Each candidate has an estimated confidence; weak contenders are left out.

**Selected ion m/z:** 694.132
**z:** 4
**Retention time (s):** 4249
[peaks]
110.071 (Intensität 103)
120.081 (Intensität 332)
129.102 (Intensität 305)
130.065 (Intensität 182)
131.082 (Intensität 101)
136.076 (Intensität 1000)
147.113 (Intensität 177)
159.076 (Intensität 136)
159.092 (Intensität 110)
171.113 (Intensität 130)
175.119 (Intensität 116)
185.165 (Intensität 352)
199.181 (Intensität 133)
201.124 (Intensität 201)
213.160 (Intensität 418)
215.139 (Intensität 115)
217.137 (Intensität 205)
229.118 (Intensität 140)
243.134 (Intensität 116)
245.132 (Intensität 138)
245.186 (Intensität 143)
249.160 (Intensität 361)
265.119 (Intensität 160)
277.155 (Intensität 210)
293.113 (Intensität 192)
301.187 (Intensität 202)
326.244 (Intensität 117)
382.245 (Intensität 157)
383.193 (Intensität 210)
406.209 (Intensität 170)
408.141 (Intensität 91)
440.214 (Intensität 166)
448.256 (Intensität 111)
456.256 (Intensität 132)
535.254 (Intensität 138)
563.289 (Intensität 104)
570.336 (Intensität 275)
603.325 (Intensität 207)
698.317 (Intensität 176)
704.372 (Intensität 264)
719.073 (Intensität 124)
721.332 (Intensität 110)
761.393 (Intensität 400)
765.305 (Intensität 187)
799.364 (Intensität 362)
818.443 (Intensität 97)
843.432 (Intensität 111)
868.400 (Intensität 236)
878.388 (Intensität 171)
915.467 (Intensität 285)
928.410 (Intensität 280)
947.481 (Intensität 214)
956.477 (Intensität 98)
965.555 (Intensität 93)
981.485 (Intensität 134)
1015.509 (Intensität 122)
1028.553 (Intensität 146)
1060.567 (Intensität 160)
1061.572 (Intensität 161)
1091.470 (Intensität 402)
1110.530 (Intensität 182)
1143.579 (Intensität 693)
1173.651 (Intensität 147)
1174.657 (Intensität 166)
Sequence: MLVM(ox)QPQGLMDIIAKYNIKPGAVAR
ID confidence: favoured, 80%
Not ruled out: MLVMQPQGLM(ox)DIIAKYNIKPGAVAR (outside chance, 10%)
These differ only in where the modification sits.
Neutral mass: 2772.499 Da
Peaks accounted for (top candidate):
y1	175.119
y6	570.336
y18++	965.555
y20+++	719.073
b2	245.132
y5-NH3	456.256
y6-NH3++	277.155
a2	217.137
immonium Y	136.076
Probable co-eluting peptide: SAAQYEDIIYETYEGMAK (3+), giving y1 147.113, b2 159.076, y4 406.209, y5 535.254, y6 698.317, b7 765.305, y7 799.364, b8 878.388, y8 928.410, y9 1091.470

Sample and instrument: Protein digestion was performed with trypsin. Data were collected with HCD fragmentation on Orbitrap Exploris 480.